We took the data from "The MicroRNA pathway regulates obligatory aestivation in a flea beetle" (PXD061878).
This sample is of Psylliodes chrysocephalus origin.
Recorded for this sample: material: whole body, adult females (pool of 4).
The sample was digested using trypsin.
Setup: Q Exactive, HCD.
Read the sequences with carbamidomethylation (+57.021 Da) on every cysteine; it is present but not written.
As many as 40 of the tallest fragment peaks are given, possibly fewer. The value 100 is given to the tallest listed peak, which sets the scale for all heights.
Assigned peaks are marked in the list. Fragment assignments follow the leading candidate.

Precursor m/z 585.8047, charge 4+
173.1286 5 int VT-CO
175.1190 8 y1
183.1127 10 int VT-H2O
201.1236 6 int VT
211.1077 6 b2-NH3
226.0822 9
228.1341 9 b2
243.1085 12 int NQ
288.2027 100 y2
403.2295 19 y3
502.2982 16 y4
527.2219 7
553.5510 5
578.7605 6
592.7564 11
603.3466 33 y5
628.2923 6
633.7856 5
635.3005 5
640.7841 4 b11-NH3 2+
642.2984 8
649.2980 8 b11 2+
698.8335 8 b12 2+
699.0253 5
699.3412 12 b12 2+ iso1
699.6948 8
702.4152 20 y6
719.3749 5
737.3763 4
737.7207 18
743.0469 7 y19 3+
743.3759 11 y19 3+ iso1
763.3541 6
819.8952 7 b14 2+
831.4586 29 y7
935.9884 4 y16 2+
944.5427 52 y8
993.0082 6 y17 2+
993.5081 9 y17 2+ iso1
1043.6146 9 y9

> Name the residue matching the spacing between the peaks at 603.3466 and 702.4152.
Here the gap is 99.0686, a match for valine (V) with its residue mass of 99.0684.

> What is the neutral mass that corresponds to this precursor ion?
It comes to 2339.190 Da, via (m/z − 1.00728) × 4.

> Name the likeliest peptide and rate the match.
1. INQNDADKFNHVLEVTVDLR	0.99

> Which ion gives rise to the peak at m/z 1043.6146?
It is y9 at m/z 1043.6146: the last 9 residues (VLEVTVDLR), charge 1+.

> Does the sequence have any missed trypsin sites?
1, namely after K8.

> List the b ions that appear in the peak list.
b2, b11, b12 and b14.

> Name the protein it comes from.
Apolipophorin (PSYICH_LOCUS3168, A0A9P0CET2), residues 2066 to 2085.